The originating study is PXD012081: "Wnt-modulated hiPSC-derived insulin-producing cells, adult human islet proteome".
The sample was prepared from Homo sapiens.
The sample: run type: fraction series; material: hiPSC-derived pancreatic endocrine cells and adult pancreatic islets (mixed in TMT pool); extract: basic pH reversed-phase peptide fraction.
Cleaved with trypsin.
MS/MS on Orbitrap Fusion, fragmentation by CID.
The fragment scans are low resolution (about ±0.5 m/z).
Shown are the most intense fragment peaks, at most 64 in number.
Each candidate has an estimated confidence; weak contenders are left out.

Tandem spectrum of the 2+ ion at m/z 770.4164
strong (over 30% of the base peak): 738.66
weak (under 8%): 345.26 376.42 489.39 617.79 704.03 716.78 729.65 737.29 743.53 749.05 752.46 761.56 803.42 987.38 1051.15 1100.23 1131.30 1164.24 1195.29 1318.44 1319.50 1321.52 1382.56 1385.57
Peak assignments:
761.56  p-H2O++
376.42  y1+
737.29  b5+
Hits: {"[TMT6plex]-DSGTM[Oxidation]WQLK[TMT6plex]": 0.90}
Modified residues: a TMT 6/10/11-plex tag on the N-terminus, oxidation on M5 and a TMT 6/10/11-plex tag on K9 | Calculated monoisotopic mass: 1538.8169 Da | Matched intensity: 5% | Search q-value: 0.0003 | Protein's organism: Homo sapiens | Precursor neutral mass: 1538.818 Da | Residues whose order the peaks leave open: D1-M5, W6-L8